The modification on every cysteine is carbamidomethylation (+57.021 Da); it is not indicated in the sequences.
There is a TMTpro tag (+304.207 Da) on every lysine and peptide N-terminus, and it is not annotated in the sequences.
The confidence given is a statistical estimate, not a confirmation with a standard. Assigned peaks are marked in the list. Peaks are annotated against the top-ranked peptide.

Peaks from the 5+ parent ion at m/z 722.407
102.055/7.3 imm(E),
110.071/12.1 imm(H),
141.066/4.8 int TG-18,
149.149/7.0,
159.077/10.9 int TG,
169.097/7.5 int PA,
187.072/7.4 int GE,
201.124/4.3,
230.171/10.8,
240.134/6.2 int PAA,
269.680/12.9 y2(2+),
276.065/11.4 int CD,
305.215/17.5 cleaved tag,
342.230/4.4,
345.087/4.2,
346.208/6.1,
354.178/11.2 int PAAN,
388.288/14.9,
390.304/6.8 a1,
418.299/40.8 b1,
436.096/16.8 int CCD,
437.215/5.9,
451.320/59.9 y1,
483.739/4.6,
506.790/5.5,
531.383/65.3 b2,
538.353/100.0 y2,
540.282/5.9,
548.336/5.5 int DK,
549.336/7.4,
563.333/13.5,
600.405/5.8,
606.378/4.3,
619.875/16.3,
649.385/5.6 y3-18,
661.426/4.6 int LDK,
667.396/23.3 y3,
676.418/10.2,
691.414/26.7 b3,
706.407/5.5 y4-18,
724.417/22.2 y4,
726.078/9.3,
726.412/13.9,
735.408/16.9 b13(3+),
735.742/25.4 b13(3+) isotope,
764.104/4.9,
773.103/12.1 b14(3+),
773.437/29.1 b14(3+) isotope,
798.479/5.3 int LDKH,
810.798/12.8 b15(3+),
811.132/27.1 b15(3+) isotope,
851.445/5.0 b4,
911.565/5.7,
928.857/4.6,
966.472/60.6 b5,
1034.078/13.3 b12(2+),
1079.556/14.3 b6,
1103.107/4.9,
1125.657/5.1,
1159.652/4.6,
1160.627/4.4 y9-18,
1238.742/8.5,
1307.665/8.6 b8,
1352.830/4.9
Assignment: LICCDILDVLDKHLIPAANTGESK
Est. probability: 0.99
Modifications: only the fixed ones | Elemental formula: C140[13C]21H270N34[15N]6O47S2 | Explained intensity: 79% | Bonds covered: 15 of 23 | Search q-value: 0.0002 | Source protein: 14-3-3 protein epsilon (Ywhae, P62259) | Location: 95-118 | Taxon: Mus musculus | Measured neutral mass: 3606.999 Da | Order not shown by the fragments: L7-D8, V9-K12, P16-T20

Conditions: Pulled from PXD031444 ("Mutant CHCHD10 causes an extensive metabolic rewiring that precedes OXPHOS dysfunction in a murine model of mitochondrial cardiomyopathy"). The sample is from Mus musculus. Recorded for this sample: material: heart. The protease used was trypsin. Instrument: Orbitrap Fusion Lumos, HCD.